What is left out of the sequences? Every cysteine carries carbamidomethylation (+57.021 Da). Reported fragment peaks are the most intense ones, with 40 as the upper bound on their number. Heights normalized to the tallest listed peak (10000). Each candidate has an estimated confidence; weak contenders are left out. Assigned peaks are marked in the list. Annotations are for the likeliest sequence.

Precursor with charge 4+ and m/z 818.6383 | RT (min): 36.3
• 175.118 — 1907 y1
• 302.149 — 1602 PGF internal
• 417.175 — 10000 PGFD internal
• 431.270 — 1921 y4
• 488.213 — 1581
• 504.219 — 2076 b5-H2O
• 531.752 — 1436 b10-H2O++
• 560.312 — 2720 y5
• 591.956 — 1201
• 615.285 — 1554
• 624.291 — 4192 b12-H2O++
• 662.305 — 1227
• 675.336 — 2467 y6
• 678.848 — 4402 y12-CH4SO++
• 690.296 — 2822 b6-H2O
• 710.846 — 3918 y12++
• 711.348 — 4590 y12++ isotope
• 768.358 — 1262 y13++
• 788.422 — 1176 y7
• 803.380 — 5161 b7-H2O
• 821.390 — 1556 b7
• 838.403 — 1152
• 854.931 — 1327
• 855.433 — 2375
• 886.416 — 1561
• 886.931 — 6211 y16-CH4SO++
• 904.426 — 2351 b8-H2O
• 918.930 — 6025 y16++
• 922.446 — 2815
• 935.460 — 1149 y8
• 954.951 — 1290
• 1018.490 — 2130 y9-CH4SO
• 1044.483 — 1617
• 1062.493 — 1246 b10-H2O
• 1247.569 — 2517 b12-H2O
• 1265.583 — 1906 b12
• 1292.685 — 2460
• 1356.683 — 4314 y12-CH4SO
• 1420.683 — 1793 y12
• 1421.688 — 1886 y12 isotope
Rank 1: EPASHWITGTQGVAPGFDPLQM[Oxidation]M[Oxidation]IDEAGKR, 90%
Mods: oxidation on M22 and oxidation on M23; Calculated mass: 3270.5438 Da; Mass error: -6.0 ppm; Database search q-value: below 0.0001; Protein: Glycosyl hydrolase-like 10 domain-containing protein (Fjoh_4809, A5FAG6); Residues: 87-116; Taxon: Flavobacterium johnsoniae; Neutral mass: 3270.524 Da

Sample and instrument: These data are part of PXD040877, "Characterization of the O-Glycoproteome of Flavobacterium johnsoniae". Sample origin: Flavobacterium johnsoniae UW101. Experimental condition: strain: UW101; material: soluble fraction; extract: SDS-PAGE gel bands, trypsin digest. Protein digestion was performed with trypsin. Spectra from Orbitrap Fusion Lumos.